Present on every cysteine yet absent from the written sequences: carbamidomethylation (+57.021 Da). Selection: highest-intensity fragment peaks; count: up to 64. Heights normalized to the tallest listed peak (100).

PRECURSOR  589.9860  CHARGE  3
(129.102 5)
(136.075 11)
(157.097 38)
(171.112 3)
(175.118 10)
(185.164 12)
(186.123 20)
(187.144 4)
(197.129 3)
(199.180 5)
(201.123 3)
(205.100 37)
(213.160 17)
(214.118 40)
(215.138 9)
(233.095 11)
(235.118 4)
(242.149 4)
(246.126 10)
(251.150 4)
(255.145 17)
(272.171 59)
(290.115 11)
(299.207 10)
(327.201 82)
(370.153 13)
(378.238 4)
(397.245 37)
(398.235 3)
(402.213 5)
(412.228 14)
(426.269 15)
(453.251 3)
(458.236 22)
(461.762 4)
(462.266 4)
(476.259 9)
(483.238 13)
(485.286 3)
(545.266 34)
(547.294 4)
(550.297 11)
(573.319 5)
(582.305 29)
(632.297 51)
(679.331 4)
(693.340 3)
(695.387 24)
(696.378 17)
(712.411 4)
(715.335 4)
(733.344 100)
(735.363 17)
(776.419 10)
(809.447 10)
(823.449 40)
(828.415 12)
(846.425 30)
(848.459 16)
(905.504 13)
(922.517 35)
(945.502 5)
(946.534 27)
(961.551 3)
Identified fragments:
y1+ +R 175.118
y2+ +P 272.171
y4+ +GE 458.236
y5+ +S 545.266
y6+ +S 632.297
y7+ +T 733.344
y8+ +L 846.425
y9+ +V 945.502
b2+ +TM 233.095
b3+ +H 370.153
b4+ +L 483.238
b5+ +V 582.305
b6+ +L 695.387
b7+ +Q 823.449
b7++ 412.228
b8+ +V 922.517
b8++ 461.762
y2-NH3+ 255.145
y7-H2O+ 715.335
y8-H2O+ 828.415
b8-NH3++ 453.251
a2+ 205.100
LV-CO internal 185.164
LT-CO internal 187.144
LT-H2O internal 197.129
LV internal 213.160
LT internal 215.138
LQ internal 242.149
HL internal 251.150
b8++ M+1 462.266
Call: TMHLVLQVLTSSGEPR (0.99)
Monoisotopic mass: 1766.9349 Da; Precursor mass error: +0.7 ppm; Intensity explained: 57%; Bond coverage: 13 of 15; Species: Nezara viridula; Observed mass: 1766.936 Da; Residues whose order the peaks leave open: T1-M2, G13-E14

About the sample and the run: Sample from Nezara viridula. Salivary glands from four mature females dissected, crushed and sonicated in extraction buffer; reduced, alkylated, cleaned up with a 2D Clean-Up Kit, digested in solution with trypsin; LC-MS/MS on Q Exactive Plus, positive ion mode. Recorded for this sample: material: salivary glands; sex and stage: mature female; extract: soluble protein extract, trypsin digest. The peptides come from proteins digested with trypsin. Source instrument: Q Exactive Plus.